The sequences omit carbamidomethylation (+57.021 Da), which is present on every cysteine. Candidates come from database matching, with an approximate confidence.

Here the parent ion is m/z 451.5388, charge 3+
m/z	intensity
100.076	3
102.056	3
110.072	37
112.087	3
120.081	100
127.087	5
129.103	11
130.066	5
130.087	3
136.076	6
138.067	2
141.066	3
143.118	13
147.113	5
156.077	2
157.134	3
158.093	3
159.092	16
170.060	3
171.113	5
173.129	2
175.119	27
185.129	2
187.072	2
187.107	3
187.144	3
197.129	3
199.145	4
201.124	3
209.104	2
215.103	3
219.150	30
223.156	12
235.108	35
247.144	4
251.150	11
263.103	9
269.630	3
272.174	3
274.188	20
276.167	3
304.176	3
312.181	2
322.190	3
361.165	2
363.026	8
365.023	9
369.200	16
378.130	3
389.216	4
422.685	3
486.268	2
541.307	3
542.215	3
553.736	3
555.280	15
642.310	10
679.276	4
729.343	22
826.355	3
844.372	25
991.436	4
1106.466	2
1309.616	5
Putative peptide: FVDFDSSWGHR
Estimated probability: 0.99
Runners-up: none
Molecular formula: C62H81N17O18
Error: +0.0 ppm
Matched intensity: 67%
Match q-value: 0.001
Neutral mass: 1351.595 Da
Cleavage: one end was not made by the enzyme
Order not fixed by the main ion series: F1-V2
Assigned peaks: 120.081 [imm F], 110.072 [imm H], 235.108 [internal-DF-CO], 219.150 [a2], 175.119 [y1], 844.372 [y7], 729.343 [y6], 369.200 [y3], 159.092 [imm W], 555.280 [y4], 642.310 [y5], 263.103 [internal-DF], 247.144 [b2], 991.436 [y8], 553.736 [y9++], 269.630 [y4-NH3++], 158.093 [y1-NH3], 112.087 [imm R-NH3], 187.107 [internal-VD-CO], 215.103 [internal-VD], 378.130 [internal-DFD], 826.355 [y7-H2O], 422.685 [y7++], 312.181 [y2], 1106.466 [y9]

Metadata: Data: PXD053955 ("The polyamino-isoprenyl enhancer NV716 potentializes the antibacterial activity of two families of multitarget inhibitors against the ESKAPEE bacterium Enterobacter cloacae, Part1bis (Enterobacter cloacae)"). The sample was prepared from Enterobacter cloacae. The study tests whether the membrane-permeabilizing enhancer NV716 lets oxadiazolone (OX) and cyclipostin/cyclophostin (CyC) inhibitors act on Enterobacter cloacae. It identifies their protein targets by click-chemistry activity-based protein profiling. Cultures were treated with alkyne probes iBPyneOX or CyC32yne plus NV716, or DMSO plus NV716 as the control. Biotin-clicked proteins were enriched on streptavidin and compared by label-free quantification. The sample: strain: ATCC 23355; material: cell lysate; extract: streptavidin enrichment of click-labelled proteins. Protein cleavage by trypsin. The measurements were made on Q Exactive Plus. Where isotope peaks gave a fragment's charge, it was converted to its singly charged m/z.